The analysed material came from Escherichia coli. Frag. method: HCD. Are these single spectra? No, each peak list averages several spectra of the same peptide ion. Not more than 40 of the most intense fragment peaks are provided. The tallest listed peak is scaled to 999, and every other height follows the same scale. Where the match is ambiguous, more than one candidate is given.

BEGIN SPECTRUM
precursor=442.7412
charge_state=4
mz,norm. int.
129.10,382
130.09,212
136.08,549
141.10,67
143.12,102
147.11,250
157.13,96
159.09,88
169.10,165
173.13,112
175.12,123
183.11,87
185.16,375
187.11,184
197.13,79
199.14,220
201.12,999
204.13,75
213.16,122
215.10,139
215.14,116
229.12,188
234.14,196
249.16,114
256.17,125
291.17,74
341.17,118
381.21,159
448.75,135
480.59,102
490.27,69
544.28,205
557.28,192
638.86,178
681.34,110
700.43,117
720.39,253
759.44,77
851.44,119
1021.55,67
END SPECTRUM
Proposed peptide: VDLYGK(pam)AVGLHYFSK
Confidence: 0.99
Modifications: propionamide on K6
Formula: C84H126N20O22
Calculated monoisotopic mass: 1766.9356 Da
Bond coverage: 8 of 14
Source protein: Outer membrane porin F (ompF, P02931)
Location: 33-47
Order not fixed by the main ion series: V1-D2, L3-K6, A7-V8, G9-L10
Explained peaks:
- imm Y, 136.08
- y1-H2O, 129.10
- y1, 147.11
- y1-NH3, 130.09
- y4, 544.28
- y2, 234.14
- a2, 187.11
- y3, 381.21
- b2, 215.10
- y7, 851.44
- y5^2+, 341.17
- y5, 681.34
- y9, 1021.55